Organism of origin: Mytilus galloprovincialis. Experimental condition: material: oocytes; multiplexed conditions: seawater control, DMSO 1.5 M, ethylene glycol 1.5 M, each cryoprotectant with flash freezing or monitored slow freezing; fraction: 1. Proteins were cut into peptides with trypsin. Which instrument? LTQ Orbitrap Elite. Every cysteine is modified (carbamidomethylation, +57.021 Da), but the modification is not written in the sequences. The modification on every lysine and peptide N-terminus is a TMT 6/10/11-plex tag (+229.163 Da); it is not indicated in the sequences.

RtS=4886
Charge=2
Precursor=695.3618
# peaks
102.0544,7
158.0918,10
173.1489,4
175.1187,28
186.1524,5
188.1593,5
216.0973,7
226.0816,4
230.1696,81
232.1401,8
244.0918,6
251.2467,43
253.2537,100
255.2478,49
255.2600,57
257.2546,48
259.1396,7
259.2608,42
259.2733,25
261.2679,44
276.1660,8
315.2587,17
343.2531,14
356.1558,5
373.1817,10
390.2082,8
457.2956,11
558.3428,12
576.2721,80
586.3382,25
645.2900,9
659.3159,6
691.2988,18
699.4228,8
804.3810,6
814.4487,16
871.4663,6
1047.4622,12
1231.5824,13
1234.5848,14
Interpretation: INELN(+0.98)GENTR
Confidence in the match: firm, 99%
Formula: C54[13C]4H97N16[15N]O22
Theoretical neutral mass: 1388.7099 Da
Precursor error: -0.6 ppm
Explained intensity: 44%
From protein: Intraflagellar transport protein 74 (MGAL_10B066030, A0A8B6GD36)
Position in protein: 100-109
Measured neutral mass: 1388.709 Da
Residues whose order the peaks leave open: none
Assigned peaks: y1 +R at 175.12, y2 +T at 276.17, y3 +N at 390.21, y5 +GE at 576.27, y6 +N(+0.98) at 691.30, y7 +L at 804.38, y9 +NE at 1047.46, b1 +I at 343.25, b2 +N at 457.30, b3 +E at 586.34, b4 +L at 699.42, b5 +N(+0.98) at 814.45, b6 +G at 871.47, y1-NH3 at 158.09, y2-NH3 at 259.14, y3-NH3 at 373.18, a1 at 315.26, a3 at 558.34, immonium E at 102.05, intact tag at 230.17